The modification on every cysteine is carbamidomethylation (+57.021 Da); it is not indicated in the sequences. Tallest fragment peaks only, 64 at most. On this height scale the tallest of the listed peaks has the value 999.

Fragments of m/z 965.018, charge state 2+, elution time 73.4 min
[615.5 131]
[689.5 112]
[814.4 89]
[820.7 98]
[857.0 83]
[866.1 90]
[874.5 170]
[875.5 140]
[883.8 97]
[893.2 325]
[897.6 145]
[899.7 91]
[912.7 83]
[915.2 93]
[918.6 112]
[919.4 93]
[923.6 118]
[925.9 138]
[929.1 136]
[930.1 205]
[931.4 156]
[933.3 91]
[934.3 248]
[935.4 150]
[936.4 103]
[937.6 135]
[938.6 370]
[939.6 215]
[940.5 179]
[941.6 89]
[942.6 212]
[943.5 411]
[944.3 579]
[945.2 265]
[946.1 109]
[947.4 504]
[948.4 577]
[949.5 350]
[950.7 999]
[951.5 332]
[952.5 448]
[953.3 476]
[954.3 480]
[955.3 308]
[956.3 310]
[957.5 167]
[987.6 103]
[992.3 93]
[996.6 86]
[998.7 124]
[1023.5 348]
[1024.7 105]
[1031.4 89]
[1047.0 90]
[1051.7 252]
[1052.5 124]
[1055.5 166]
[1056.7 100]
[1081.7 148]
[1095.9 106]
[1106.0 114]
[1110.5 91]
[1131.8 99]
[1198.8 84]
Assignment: unassigned
Observed mass: 1928.021 Da

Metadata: The biological source of the sample is Mus musculus. Digestion of the proteins employed trypsin. The fragmentation method was CID, and the measurements were made on Orbitrap Fusion ETD. The fragment scans are low resolution (about ±0.5 m/z).